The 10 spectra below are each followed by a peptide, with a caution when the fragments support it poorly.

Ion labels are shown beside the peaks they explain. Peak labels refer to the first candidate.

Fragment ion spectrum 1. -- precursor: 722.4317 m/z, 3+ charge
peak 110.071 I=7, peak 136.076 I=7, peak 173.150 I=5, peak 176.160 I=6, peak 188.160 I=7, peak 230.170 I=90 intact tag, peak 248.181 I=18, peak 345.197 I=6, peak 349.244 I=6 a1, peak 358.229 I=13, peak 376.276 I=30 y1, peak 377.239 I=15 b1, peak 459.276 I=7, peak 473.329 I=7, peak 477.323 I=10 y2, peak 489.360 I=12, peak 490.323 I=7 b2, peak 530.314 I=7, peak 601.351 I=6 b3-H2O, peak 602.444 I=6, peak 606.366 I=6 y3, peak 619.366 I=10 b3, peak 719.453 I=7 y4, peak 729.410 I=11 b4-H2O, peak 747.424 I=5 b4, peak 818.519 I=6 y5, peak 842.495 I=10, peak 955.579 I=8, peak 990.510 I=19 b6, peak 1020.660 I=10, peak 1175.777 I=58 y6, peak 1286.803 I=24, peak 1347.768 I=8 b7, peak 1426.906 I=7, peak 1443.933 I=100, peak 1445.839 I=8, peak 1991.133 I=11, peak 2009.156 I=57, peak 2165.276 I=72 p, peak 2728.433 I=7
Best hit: (tmt)-FLEQQN(deam)K(tmt)VLETK(tmt)
Chance of being right: 0.95
Not ruled out: none close
PTMs: a TMT 6/10/11-plex tag on the N-terminus, deamidation on N6, a TMT 6/10/11-plex tag on K7 and a TMT 6/10/11-plex tag on K12 | Molecular formula: C90[13C]12H168N19[15N]3O28 | Calculated mass: 2164.2712 Da

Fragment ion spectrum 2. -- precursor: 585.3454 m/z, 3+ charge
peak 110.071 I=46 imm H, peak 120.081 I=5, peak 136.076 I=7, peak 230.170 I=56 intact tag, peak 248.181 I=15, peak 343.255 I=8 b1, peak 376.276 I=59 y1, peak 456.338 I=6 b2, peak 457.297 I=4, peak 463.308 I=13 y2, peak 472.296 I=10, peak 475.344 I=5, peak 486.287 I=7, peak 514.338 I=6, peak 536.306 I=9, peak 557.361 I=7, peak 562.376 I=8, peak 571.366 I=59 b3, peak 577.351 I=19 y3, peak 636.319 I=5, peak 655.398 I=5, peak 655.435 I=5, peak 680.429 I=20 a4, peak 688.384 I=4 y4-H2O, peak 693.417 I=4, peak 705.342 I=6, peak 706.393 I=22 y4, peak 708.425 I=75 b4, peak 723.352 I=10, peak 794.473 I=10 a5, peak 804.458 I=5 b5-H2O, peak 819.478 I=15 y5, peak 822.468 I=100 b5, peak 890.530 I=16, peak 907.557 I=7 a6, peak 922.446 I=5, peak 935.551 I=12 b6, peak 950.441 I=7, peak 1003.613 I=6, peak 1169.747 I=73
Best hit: (tmt)-ILDHNLLENSK(tmt)
Chance of being right: 0.99
Not ruled out: none close
PTMs: a TMT 6/10/11-plex tag on the N-terminus and a TMT 6/10/11-plex tag on K11 | Molecular formula: C72[13C]8H134N18[15N]2O23 | Calculated mass: 1753.0140 Da | From protein: Lumican (LUM, P51884)

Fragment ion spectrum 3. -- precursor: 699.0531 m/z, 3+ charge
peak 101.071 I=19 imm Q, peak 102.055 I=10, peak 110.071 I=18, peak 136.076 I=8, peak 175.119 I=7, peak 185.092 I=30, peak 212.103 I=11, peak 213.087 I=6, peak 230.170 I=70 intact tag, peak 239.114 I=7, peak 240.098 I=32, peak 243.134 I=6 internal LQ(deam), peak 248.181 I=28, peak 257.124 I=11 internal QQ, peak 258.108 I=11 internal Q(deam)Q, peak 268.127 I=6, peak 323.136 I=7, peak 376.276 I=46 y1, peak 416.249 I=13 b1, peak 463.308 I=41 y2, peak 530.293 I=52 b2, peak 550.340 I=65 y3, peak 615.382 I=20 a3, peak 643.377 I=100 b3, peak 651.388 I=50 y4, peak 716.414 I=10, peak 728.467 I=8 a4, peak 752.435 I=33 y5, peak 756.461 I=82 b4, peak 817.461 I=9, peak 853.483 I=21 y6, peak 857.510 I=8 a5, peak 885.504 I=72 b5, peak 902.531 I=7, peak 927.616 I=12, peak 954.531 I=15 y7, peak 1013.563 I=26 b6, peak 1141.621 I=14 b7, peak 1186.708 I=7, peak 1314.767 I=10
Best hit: (tmt)-WNLLQ(deam)QQTTTTSSK(tmt)
Chance of being right: 0.98
Not ruled out: none close
PTMs: a TMT 6/10/11-plex tag on the N-terminus, deamidation on Q5 and a TMT 6/10/11-plex tag on K14 | Molecular formula: C86[13C]8H153N21[15N]2O30 | Calculated mass: 2094.1363 Da | From protein: Keratin, type II cytoskeletal 4 (KRT4, P19013)

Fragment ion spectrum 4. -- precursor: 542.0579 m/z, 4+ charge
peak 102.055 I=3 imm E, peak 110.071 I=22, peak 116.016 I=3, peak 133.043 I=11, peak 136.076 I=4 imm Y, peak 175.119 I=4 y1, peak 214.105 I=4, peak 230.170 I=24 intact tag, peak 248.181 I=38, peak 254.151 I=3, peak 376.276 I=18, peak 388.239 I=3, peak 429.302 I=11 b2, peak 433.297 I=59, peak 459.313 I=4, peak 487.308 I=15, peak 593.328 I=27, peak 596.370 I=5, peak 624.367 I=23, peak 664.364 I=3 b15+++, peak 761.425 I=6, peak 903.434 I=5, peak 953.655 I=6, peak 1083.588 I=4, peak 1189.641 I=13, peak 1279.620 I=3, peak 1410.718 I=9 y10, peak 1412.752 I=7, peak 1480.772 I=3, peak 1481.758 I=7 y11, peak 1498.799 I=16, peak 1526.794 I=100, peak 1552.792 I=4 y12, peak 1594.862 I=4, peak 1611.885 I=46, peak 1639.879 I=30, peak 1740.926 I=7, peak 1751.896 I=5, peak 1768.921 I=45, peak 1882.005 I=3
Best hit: (tmt)-KALAAAGYDVEK(tmt)NNSR
Chance of being right: 0.55
Not ruled out: none close

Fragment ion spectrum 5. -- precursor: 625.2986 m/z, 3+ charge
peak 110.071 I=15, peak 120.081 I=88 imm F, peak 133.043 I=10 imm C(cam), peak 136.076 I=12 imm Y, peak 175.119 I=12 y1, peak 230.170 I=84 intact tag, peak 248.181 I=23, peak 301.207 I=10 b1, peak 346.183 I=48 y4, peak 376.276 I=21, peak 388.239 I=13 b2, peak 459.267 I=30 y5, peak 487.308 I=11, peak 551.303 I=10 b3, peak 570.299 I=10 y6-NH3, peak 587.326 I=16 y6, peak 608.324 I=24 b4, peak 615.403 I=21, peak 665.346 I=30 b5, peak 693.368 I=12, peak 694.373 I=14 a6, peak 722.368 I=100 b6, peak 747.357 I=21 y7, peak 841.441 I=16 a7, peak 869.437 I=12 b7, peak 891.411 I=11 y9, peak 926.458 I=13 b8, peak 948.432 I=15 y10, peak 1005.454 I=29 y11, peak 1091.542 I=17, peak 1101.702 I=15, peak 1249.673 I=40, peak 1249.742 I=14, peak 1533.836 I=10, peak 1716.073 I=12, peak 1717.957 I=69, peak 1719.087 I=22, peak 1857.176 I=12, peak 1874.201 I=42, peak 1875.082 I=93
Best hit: (tmt)-ASYGGGFGGGSC(cam)QLGGGR
Chance of being right: 0.99
Not ruled out: none close
PTMs: a TMT 6/10/11-plex tag on the N-terminus and carbamidomethylation on C12 | Molecular formula: C75[13C]4H121N24[15N]O26S | Calculated mass: 1872.8740 Da | From protein: Keratin, type I cytoskeletal 13 (KRT13, P13646)

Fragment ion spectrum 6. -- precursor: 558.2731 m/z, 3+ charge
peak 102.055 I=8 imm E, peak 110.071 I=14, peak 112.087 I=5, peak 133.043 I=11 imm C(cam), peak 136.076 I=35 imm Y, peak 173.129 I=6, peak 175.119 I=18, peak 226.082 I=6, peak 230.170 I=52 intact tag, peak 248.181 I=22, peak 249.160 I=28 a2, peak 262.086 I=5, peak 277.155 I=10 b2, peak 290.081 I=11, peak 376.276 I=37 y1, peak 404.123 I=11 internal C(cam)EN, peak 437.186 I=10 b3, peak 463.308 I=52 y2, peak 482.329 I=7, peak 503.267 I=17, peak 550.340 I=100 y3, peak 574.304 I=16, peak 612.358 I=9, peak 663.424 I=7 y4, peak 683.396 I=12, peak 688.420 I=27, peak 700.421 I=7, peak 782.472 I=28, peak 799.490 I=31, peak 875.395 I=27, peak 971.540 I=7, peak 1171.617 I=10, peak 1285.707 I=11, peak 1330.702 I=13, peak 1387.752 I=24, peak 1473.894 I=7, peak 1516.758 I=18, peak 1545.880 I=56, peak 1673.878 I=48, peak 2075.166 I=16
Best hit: YIC(cam)ENQDSISSK(tmt)
Chance of being right: 0.99
Not ruled out: none close
PTMs: carbamidomethylation on C3 and a TMT 6/10/11-plex tag on K12 | Molecular formula: C67[13C]4H114N17[15N]O26S | Calculated mass: 1671.7977 Da | From protein: Albumin (ALB, P02768)

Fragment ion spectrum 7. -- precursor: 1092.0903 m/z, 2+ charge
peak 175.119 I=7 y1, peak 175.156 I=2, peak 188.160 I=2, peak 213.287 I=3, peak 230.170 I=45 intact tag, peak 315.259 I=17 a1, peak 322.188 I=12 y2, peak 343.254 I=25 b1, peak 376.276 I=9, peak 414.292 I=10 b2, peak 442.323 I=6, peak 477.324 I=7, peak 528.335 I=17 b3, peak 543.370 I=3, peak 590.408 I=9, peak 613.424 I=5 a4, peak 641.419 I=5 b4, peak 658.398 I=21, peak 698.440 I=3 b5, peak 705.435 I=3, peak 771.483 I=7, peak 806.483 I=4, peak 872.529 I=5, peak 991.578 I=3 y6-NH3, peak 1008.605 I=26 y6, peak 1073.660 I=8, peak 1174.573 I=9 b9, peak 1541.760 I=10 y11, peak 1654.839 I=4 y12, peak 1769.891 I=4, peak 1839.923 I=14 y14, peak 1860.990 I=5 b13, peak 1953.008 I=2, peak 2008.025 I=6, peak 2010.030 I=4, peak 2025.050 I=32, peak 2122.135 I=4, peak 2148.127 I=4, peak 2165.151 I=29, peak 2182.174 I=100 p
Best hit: (tmt)-IANLGSC(cam)NDSK(tmt)LEFR at M+1
Chance of being right: 0.99
Not ruled out: none close
PTMs: a TMT 6/10/11-plex tag on the N-terminus, carbamidomethylation on C7 and a TMT 6/10/11-plex tag on K11 | Molecular formula: C88[13C]8H158N24[15N]2O29S | Calculated mass: 2181.1618 Da | From protein: Protein S100-A14 (S100A14, Q9HCY8)

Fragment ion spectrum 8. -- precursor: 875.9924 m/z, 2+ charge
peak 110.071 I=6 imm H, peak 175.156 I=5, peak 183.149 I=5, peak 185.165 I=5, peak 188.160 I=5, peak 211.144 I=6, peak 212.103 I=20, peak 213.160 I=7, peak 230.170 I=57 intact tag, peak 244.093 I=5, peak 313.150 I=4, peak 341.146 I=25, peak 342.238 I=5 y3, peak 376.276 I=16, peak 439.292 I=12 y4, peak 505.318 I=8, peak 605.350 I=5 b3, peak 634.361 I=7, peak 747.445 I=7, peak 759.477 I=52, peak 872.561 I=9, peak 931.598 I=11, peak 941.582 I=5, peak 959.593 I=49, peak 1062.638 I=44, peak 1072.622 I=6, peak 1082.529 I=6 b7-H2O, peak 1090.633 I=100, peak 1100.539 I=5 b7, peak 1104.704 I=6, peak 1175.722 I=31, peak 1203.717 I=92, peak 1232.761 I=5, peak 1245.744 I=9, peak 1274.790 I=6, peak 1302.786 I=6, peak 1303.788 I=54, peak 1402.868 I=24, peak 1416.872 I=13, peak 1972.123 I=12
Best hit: (tmt)-VFEPC(cam)HTVIPPLL
Chance of being right: 0.55
Not ruled out: none close

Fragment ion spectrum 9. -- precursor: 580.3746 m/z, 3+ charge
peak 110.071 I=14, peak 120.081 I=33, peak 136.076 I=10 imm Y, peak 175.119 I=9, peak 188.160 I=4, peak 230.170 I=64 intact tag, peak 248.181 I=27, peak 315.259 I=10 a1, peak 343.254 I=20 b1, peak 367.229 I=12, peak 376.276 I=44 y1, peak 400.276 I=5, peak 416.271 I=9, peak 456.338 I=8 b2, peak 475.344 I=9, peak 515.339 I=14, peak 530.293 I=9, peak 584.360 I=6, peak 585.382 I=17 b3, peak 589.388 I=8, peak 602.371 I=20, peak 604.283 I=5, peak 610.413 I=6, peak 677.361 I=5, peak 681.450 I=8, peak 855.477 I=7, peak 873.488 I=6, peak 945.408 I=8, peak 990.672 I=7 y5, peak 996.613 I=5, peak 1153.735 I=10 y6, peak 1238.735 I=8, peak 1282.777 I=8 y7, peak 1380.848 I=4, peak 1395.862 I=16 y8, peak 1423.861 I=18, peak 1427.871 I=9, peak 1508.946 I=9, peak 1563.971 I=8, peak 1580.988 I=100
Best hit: (tmt)-LLEYSGLK(tmt)K(tmt) at M+1
Chance of being right: 0.99
Not ruled out: none close
PTMs: a TMT 6/10/11-plex tag on the N-terminus, a TMT 6/10/11-plex tag on K8 and a TMT 6/10/11-plex tag on K9 | Molecular formula: C73[13C]12H143N14[15N]3O20 | Calculated mass: 1737.1009 Da | From protein: Alpha-2-macroglobulin-like protein 1 (A2ML1, A8K2U0)

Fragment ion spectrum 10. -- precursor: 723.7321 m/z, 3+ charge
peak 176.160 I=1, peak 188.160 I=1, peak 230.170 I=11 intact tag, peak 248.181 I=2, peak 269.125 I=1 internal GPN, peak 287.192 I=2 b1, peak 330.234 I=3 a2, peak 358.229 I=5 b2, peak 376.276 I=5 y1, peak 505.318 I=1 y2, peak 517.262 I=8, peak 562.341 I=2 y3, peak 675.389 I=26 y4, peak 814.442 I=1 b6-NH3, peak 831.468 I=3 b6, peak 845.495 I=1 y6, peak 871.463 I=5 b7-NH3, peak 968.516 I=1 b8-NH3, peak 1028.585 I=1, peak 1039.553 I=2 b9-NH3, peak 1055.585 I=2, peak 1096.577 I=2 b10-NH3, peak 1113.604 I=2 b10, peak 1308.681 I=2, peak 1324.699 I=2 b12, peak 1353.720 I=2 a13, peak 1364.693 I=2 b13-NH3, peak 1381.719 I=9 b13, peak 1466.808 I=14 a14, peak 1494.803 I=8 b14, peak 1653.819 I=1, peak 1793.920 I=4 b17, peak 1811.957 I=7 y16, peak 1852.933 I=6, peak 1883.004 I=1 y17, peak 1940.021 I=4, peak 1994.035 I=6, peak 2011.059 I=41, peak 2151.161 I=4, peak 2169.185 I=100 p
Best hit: (tmt)-GAP(ox)GFRGPAGPNGIP(ox)GEK(tmt)
Chance of being right: 0.60
Not ruled out: none close

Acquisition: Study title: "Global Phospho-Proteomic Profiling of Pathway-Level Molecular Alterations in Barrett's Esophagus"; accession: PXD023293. Sampled organism(s): Homo sapiens. The proteins had been digested by trypsin. The spectra were recorded on Q Exactive HF-X. Where isotope peaks gave a fragment's charge, it was converted to its singly charged m/z.